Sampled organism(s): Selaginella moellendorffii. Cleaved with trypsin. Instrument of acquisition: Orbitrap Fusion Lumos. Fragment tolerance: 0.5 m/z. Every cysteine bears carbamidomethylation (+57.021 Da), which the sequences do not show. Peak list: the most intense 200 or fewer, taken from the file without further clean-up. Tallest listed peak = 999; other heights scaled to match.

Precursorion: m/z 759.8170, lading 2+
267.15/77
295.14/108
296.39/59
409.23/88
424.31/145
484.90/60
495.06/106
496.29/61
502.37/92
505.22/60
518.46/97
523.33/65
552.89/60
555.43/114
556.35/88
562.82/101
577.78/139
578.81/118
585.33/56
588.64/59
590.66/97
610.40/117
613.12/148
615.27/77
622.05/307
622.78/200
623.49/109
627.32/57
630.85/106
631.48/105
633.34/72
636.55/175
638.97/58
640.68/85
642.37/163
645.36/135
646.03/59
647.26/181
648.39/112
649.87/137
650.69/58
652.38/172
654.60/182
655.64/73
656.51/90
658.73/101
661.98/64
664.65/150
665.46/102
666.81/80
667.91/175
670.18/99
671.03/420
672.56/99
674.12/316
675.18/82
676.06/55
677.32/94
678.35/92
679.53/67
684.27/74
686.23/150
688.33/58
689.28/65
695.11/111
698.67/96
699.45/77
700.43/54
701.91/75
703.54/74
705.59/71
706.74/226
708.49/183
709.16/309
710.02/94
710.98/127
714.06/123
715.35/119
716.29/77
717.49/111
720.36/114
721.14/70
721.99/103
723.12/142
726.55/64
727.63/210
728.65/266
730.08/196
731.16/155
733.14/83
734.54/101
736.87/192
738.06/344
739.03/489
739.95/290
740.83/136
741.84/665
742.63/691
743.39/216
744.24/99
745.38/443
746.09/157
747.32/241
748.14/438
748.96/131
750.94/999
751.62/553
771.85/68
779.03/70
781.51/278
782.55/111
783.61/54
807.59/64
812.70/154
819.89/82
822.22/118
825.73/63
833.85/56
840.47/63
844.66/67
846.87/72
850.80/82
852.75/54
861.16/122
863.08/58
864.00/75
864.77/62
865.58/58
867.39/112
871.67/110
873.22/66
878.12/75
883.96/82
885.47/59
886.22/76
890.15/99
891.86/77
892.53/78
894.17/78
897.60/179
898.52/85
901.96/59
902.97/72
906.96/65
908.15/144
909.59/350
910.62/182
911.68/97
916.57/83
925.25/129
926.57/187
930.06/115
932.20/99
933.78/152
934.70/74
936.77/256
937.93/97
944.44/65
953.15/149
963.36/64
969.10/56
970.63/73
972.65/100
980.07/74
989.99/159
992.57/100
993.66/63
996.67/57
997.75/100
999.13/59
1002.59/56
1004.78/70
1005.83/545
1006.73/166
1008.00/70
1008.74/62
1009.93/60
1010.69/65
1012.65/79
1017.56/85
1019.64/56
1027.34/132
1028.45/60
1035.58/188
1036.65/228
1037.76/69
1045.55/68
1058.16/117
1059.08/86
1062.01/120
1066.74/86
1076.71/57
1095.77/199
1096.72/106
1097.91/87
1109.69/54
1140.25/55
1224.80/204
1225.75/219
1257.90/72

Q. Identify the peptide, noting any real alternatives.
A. FFEWQEENM[Oxidation]DK
Conf.: 98%

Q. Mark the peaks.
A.
- 750.94: parent-18^2
- 909.59: y7
- 781.51: y6
- 1224.80: y9
- 1095.77: y8
- 910.62: y7+i
- 652.38: y5
- 424.31: b3
- 610.40: b4
- 782.55: y6+i
- 295.14: b2
- 1096.72: y8+i
- 409.23: y3
- 892.53: y7-17
- 523.33: y4
- 996.67: b7